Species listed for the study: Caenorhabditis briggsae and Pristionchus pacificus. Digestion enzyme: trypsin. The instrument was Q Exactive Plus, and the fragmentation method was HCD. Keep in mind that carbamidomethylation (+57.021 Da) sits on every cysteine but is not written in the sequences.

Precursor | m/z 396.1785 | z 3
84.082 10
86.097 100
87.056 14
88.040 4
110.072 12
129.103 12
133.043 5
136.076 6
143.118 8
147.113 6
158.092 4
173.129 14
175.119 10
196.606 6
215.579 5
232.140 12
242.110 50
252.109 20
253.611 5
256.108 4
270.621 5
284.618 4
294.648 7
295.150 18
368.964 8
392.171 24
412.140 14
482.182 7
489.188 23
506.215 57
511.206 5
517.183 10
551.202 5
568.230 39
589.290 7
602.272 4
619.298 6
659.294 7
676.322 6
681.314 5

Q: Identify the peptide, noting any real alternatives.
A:
1. NHCVGLNCGR, probability 0.99

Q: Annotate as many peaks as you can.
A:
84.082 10 unknown
86.097 100 imm L/I
87.056 14 a1
88.040 4 unknown
110.072 12 imm H
129.103 12 unknown
133.043 5 imm C(cam)
136.076 6 unknown
143.118 8 unknown
147.113 6 unknown
158.092 4 y1-NH3
173.129 14 unknown
175.119 10 y1
196.606 6 unknown
215.579 5 unknown
232.140 12 y2
242.110 50 unknown
252.109 20 b2
253.611 5 y4^2+
256.108 4 b4^2+
270.621 5 unknown
284.618 4 b5^2+
294.648 7 unknown
295.150 18 unknown
368.964 8 unknown
392.171 24 y3
412.140 14 b3
482.182 7 unknown
489.188 23 y4-NH3
506.215 57 y4
511.206 5 b4
517.183 10 unknown
551.202 5 b5-NH3
568.230 39 b5
589.290 7 unknown
602.272 4 y5-NH3
619.298 6 y5
659.294 7 y6-NH3
676.322 6 y6
681.314 5 b6

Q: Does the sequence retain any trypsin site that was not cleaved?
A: Zero missed sites.

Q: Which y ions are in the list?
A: y1, y2, y3, y4, y5 and y6.

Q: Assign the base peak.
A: The signal at m/z 86.097 corresponds to imm L/I, namely the immonium ion of leucine or isoleucine.

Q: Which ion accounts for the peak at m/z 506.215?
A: m/z 506.215 represents y4, namely the last 4 residues (NCGR), charge 1+.